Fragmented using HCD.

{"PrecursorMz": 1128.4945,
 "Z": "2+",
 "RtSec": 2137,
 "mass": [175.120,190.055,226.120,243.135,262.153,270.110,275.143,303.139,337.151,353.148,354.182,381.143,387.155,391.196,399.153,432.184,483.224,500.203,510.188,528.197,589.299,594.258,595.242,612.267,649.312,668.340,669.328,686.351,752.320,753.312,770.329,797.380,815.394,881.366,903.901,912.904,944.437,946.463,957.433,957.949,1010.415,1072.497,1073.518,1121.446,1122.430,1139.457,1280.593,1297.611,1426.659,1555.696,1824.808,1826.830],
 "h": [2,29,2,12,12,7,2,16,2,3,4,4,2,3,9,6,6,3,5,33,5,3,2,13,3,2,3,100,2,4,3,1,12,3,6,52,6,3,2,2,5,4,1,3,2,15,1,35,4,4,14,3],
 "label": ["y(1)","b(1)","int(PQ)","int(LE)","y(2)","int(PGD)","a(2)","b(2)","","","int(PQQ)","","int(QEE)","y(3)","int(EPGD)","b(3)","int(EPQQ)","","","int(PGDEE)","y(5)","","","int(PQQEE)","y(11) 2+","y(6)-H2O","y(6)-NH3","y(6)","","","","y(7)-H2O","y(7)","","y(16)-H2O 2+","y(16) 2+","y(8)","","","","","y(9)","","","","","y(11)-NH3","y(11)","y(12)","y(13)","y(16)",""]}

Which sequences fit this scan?
- [Acetyl]-M[Oxidation]LEPGDEEPQQEEPPTESR 0.99

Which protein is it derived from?
X antigen family member 3 (XAGE3, Q8WTP9), residues 26 to 44.

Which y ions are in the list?
y1, y2, y3, y5, y6, y7, y8, y9, y11, y12, y13 and y16.

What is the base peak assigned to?
You are looking at y(6) at m/z 686.351, which corresponds to the last 6 residues (PPTESR), charge 1+.